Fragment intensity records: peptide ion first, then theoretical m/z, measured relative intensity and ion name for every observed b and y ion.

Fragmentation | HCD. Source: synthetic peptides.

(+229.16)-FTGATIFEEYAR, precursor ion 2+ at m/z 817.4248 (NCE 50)
175.119 1.000 y1+; 246.156 0.150 y2+; 377.239 0.430 b1+
409.219 0.250 y3+; 478.286 0.210 b2+; 535.308 0.450 b3+
538.262 0.110 y4+; 606.345 0.640 b4+; 667.305 0.020 y5+
707.393 0.620 b5+; 814.373 0.010 y6+; 820.477 0.100 b6+
927.457 0.010 y7+; 967.545 0.020 b7+

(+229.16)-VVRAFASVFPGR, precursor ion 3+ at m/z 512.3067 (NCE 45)
175.119 1.000 y1+; 232.140 0.030 y2+; 329.193 0.320 y3+
329.239 0.570 b1+; 428.307 0.700 b2+; 476.262 0.130 y4+
554.307 0.050 y10++; 575.330 0.040 y5+; 603.841 0.030 y11++
662.362 0.050 y6+; 733.399 0.030 y7+; 880.468 0.020 y8+
951.505 0.020 y9+

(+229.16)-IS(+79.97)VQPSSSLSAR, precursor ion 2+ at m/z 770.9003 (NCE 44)
175.119 1.000 y1+; 246.156 0.140 y2+; 333.188 0.120 y3+
343.254 0.560 b1+; 446.272 0.120 y4+; 510.253 0.030 b2+
533.304 0.100 y5+; 609.321 0.030 b3+; 620.336 0.060 y6+
707.368 0.030 y7+; 737.380 0.090 b4+; 804.421 0.310 y8+
932.480 0.060 y9+; 1031.548 0.070 y10+

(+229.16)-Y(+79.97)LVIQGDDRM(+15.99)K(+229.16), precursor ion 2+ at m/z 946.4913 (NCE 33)
376.276 0.290 y1+; 473.200 0.490 b1+; 523.311 0.070 y2+
547.777 0.040 y7++; 586.284 0.480 b2+; 604.319 0.050 y8++
653.853 0.060 y9++; 679.412 0.500 y3+; 685.352 1.000 b3+
710.395 0.070 y10++; 758.857 0.050 b10++; 794.439 0.670 y4+
798.436 0.680 b4+; 909.466 0.040 y5+; 926.495 0.430 b5+
966.488 0.190 y6+; 983.516 0.060 b6+; 1094.546 0.140 y7+
1098.543 0.650 b7+; 1207.630 0.080 y8+; 1213.570 0.330 b8+
1306.699 0.040 y9+; 1369.672 0.030 b9+; 1419.783 0.040 y10+

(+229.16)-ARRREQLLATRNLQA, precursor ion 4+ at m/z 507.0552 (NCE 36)
229.158 0.125 b2++; 257.175 1.000 b4+++; 342.875 0.375 b6+++
380.570 0.250 b7+++; 385.259 0.250 b4++; 418.265 0.250 b8+++
441.944 0.125 b9+++; 527.660 0.250 b11+++; 565.674 0.625 b12+++
603.369 0.625 b13+++; 646.055 0.625 b14+++; 702.389 0.250 y6+
773.426 0.375 y7+; 886.510 0.125 y8+

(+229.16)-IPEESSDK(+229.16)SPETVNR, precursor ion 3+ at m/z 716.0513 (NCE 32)
175.119 0.010 y1+; 343.254 0.090 b1+; 489.278 0.010 y4+
580.335 0.070 y8++; 716.390 1.000 b9++; 724.881 0.020 y11++
789.402 0.020 y12++; 829.438 0.020 b11++; 902.450 0.180 y14++
986.517 0.010 b14++; 987.483 0.020 b7+

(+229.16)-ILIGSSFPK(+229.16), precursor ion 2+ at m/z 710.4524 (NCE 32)
343.254 0.710 b1+; 376.276 0.090 y1+; 456.338 0.790 b2+
473.328 1.000 y2+; 569.422 0.570 b3+; 620.397 0.150 y3+
626.444 0.160 b4+; 707.429 0.180 y4+; 713.476 0.150 b5+
794.461 0.170 y5+; 800.508 0.200 b6+; 851.482 0.830 y6+
947.576 0.280 b7+; 964.567 0.420 y7+; 1044.629 0.010 b8+
1077.651 0.560 y8+

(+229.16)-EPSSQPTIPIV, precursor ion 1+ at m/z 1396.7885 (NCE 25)
328.223 0.030 y3+; 359.213 0.060 b1+; 543.298 0.020 b3+
630.330 0.030 b4+; 639.408 0.050 y6+; 758.388 0.370 b5+
855.441 0.020 b6+; 956.489 0.140 b7+; 1038.583 0.090 y10+
1069.573 1.000 b8+; 1166.625 0.010 b9+; 1279.710 0.100 b10+

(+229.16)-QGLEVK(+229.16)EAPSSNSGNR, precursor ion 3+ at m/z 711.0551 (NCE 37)
175.119 0.230 y1+; 289.162 0.020 y2+; 346.183 0.040 y3+
358.229 0.290 b1+; 409.691 0.030 y8++; 415.250 0.130 b2+
433.215 0.060 y4+; 528.334 0.130 b3+; 547.258 0.050 y5+
557.355 0.300 b6++; 621.877 0.710 b7++; 634.290 0.060 y6+
657.395 1.000 b8++; 688.360 0.160 y11++; 705.922 0.030 b9++
721.322 0.060 y7+; 737.894 0.260 y12++; 749.438 0.100 b10++
756.445 0.120 b5+; 792.953 0.060 b11++; 802.416 0.090 y13++
818.375 0.500 y8+; 849.975 0.120 b12++; 858.958 0.040 y14++
887.468 0.320 y15++; 889.412 0.300 y9+; 893.491 0.040 b13++
922.002 0.060 b14++; 979.023 0.290 b15++; 1018.455 0.160 y10+
1313.783 0.020 b8+; 1375.713 0.030 y11+; 1474.781 0.010 y12+

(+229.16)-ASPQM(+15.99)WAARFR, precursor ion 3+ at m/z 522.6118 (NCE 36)
175.119 0.475 y1+; 239.648 0.020 y3++; 275.166 0.051 y4++
301.207 0.202 b1+; 310.685 0.081 y5++; 322.187 0.141 y2+
388.239 1.000 b2+; 403.725 0.162 y6++; 485.292 0.030 b3+
541.272 0.020 y8++; 549.326 0.101 y4+; 589.798 0.020 y9++
613.351 0.677 b4+; 620.363 0.252 y5+; 622.824 0.051 b9++
633.314 0.020 y10++; 760.386 0.121 b5+; 806.442 0.111 y6+

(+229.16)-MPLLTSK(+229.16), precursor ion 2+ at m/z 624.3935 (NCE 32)
361.211 1.000 b1+; 376.276 0.090 y1+; 444.292 0.070 y6++
458.263 0.020 b2+; 463.308 0.120 y2+; 564.355 0.180 y3+
571.348 0.070 b3+; 677.440 0.100 y4+; 684.432 0.060 b4+
785.479 0.020 b5+; 790.524 0.030 y5+; 872.511 0.010 b6+
887.576 0.470 y6+

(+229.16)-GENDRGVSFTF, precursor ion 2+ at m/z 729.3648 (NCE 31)
166.086 0.177 y1+; 267.134 0.471 y2+; 287.192 0.118 b1+
401.206 0.294 b5++; 416.234 0.235 b2+; 429.717 0.118 b6++
479.251 0.118 b7++; 522.767 0.235 b8++; 530.277 0.118 b3+
596.301 0.353 b9++; 645.304 1.000 b4+; 646.825 0.706 b10++
801.405 0.059 b5+; 813.425 0.824 y7+; 928.452 0.059 y8+
1042.495 0.177 y9+; 1044.527 0.059 b8+; 1171.538 0.059 y10+
1191.596 0.059 b9+

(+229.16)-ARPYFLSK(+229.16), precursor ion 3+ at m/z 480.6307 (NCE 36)
229.158 0.190 b2++; 232.158 0.010 y2++; 277.684 0.010 b3++
301.207 0.050 b1+; 359.216 0.060 b4++; 376.276 0.240 y1+
432.750 0.110 b5++; 457.308 0.070 b2+; 463.308 1.000 y2+
489.292 0.090 b6++; 492.292 0.020 y6++; 532.808 0.070 b7++
570.342 0.020 y7++; 576.392 0.530 y3+; 717.424 0.020 b4+
723.460 0.230 y4+; 864.493 0.060 b5+; 886.524 0.050 y5+
977.577 0.050 b6+; 983.576 0.160 y6+; 1064.609 0.040 b7+

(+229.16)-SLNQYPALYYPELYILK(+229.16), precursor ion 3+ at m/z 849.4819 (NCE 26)
376.276 0.540 y1+; 489.360 0.690 y2+; 544.329 0.030 b3+
552.847 0.430 y7++; 602.444 0.360 y3+; 634.379 0.190 y8++
672.388 0.140 b4+; 765.507 0.480 y4+; 835.451 0.570 b5+
878.591 0.110 y5+; 1003.541 0.320 b7+; 1007.634 0.080 y6+
1104.687 1.000 y7+; 1116.625 0.390 b8+; 1267.750 0.160 y8+
1279.688 0.450 b9+; 1430.813 0.070 y9+; 1442.752 0.640 b10+